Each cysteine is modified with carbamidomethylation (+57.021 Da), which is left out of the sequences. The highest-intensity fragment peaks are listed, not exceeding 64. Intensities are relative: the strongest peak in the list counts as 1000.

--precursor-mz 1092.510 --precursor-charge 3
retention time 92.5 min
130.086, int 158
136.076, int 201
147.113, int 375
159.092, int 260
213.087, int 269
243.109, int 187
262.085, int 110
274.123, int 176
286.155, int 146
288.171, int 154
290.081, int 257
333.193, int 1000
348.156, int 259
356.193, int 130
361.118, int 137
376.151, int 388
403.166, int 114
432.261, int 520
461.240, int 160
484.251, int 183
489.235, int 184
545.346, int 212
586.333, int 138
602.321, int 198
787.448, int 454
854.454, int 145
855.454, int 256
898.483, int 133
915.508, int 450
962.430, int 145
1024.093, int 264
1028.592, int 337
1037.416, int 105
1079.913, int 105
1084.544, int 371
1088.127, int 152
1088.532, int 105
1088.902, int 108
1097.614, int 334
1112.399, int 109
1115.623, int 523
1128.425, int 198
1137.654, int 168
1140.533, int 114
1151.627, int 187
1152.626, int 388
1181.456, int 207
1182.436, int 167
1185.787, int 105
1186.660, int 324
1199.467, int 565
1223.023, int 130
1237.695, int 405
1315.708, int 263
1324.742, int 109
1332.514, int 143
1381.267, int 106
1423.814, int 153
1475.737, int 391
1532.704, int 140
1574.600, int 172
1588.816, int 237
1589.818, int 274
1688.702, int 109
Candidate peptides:
1. YMNCGQTCIAPDYILCEASLQNQIVWK, probability 99%
Bonds covered: 15 of 26
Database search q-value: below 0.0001
Taxon: Homo sapiens
Precursor neutral mass: 3274.508 Da
Peaks accounted for: y2 333.193; b10 1199.467; y9 1115.623; y3 432.261; y6 787.448; y7 915.508; y12 1475.737; int. PDY 376.151; y1 147.113; y8 1028.592; y9-H2O 1097.614; y10 1186.660; y13+i 1589.818; int. PD 213.087; y11 1315.708; imm(W) 159.092; int. CE 290.081; y13 1588.816; y4 545.346; b10-H2O 1181.456; imm(Y) 136.076; int. PDYIL 602.321; b9 1128.425; int. QN 243.109; int. PDYI 489.235; int. LQNQ 484.251; int. CI 274.123; b13 1574.600; b10-NH3 1182.436; y1-NH3 130.086; int. VW 286.155; int. CEA 361.118; y7-NH3 898.483; int. LQN 356.193; int. LCE 403.166; int. TC 262.085

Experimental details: Species of origin: Homo sapiens. Conditions of this sample: strain: U2OS; material: cells; genotype: overexpression of TMEM55B-GFP; extract: GFP immunoprecipitation, gel bands. The proteins underwent trypsin digestion. Which instrument and fragmentation? Orbitrap Fusion Lumos and HCD.